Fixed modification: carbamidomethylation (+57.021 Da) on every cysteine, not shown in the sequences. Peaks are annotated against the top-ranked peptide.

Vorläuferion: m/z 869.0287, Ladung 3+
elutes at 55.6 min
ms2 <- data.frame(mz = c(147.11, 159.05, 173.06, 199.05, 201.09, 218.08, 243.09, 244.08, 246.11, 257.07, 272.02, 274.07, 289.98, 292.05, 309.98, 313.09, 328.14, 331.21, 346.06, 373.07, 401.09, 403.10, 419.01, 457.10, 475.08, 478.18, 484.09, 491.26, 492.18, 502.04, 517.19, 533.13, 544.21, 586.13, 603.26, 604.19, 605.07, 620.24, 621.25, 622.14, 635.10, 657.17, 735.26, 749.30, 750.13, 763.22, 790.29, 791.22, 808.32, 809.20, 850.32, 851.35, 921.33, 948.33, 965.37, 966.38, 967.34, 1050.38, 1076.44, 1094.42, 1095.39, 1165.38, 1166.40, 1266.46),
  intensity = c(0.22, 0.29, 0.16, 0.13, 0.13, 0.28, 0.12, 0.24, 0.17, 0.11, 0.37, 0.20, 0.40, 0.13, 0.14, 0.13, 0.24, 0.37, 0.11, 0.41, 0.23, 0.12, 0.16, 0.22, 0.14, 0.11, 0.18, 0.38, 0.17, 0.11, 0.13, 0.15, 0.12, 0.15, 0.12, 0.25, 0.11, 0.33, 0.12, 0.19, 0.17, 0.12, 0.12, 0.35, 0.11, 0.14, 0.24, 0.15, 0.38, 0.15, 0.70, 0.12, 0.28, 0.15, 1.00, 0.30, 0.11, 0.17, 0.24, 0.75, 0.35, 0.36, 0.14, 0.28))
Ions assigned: y1 +K (147.11), y2 +A (218.08), y3 +I (331.21), y4 +C (491.26), y5 +E (620.24), y6 +E (749.30), y7 +T (850.32), y8 +N(deam) (965.37), y9 +E (1094.42), y10 +A (1165.38), y11 +T (1266.46), b2 +WS (274.07), b4 +GF (478.18), b8 (808.32), b9 +I (921.33), b10 +E (1050.38), y2-17 (201.09), y5-17 (603.26), y8-17 (948.33), y9-18 (1076.44), b8-18 (790.29), a2 or y4^2 (246.11), b3-18 or y3-18 (313.09), imm. W (159.05), y4 isotope (492.18), y5 isotope (621.25), y6 isotope (750.13), b8-18 isotope (791.22), b8 isotope (809.20), y7 isotope (851.35), y8 isotope (966.38), y9 isotope (1095.39)
Ranking:
- WSGFSDGAIECETAEN(deam)TEECIAK 95%
Modifications: deamidation on N16 | Mass error: +0.4 ppm | Share of listed intensity explained: 62% | Measured neutral mass: 2604.064 Da | Residues whose order the peaks leave open: W1-S2, G3-F4, S5-A8, C11-E12

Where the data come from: Proteins were proteolysed with trypsin. Frag. method: HCD. Fragment tolerance: 0.5 m/z.